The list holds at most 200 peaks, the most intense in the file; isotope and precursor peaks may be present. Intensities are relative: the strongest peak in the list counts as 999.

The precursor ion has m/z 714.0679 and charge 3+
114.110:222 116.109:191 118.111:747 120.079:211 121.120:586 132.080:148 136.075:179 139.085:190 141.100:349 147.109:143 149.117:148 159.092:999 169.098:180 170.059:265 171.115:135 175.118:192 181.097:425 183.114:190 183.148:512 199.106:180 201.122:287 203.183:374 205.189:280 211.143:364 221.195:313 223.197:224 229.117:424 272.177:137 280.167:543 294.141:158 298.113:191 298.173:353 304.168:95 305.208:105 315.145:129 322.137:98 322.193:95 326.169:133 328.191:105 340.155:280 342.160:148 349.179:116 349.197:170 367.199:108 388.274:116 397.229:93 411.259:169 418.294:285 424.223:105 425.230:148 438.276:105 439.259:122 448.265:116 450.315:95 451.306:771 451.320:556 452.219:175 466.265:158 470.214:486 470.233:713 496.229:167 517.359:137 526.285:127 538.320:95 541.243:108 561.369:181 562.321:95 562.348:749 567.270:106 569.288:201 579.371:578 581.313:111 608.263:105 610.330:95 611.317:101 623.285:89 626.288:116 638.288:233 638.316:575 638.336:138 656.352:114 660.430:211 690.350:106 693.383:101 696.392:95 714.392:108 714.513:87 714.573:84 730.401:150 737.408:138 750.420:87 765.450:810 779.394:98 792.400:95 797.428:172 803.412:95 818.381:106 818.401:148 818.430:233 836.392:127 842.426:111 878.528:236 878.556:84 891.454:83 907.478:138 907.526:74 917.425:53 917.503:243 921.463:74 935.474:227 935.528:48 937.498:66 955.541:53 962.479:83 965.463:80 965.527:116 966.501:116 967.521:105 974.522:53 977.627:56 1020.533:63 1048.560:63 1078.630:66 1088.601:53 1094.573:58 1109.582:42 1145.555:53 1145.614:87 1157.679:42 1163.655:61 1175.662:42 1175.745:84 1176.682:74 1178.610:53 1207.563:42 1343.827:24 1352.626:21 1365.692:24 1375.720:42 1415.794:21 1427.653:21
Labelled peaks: y1 +R = 175.118 | y2 +F = 322.193 | y5 2+ +DIG = 304.168 | y8 +DNV = 935.474 | y9 +L = 1048.560 | y10 +P = 1145.614 | y12 2+ +SF = 690.350 | b1 +[iTRAQ8plex]-I = 418.294 | y7-NH3 = 803.412 | y11-NH3 2+ = 638.316 | tag reporter = 114.110 | tag reporter = 116.109 | tag reporter = 118.111 | tag reporter = 121.120
Candidate: [iTRAQ8plex]-IIVMSFPLDNVDIGFR 55% / none of these 45%
Measured neutral mass: 2139.182 Da

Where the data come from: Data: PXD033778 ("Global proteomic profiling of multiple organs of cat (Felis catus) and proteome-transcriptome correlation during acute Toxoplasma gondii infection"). Sample organism: Felis catus. Sample details: time: 7 days post-infection. The enzyme used for digestion was trypsin. The instrument was TripleTOF 5600.